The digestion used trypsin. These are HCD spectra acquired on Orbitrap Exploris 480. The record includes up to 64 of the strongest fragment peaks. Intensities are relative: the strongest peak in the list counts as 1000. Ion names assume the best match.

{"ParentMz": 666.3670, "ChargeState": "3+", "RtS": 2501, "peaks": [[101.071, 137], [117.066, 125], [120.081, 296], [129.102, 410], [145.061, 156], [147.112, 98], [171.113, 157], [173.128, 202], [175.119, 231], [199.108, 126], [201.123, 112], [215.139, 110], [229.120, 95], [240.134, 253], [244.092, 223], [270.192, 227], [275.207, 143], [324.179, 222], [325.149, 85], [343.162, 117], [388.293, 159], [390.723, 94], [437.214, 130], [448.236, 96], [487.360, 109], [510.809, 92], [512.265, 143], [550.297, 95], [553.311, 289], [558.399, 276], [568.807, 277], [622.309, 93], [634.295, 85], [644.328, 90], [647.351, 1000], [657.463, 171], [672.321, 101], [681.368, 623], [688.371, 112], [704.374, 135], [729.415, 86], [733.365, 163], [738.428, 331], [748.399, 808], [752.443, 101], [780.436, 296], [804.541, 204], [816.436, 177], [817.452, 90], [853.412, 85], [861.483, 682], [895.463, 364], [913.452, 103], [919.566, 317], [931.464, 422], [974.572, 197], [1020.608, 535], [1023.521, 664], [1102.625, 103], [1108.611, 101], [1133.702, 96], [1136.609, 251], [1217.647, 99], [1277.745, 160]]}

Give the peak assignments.
ion	m/z
y5	647.351
y6	748.399
y7	861.483
b9	1023.521
b6	681.368
b8	895.463
b7	780.436
imm F	120.081
b5	553.311
b10 2+	568.807
b10	1136.609
y1	175.119
b2	270.192
int(DQ)	244.092
y5 2+	324.179
y8	974.572
int(TP-CO)	171.113
b9 2+	512.265
imm Q	101.071
y3	437.214
int(TP)	199.108
int(DQV)	343.162
int(LT)	215.139
y9	1102.625
a7	752.443
a10	1108.611
y10	1217.647
b8 2+	448.236
y4	550.297
b7 2+	390.723

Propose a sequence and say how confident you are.
RIPADQVDQLLTPIFDR (confidence 0.99)
Likely interfering peptide: GSLNGASFRVPTPTGSLTDFVAVLKK, 4+, precursor 666.37. Ions: b2 145.061, y1 147.112, y2 275.207, y3 388.293, y4 487.360, y5 558.399, y6 657.463, y8 919.566, y9 1020.608, y12 1277.745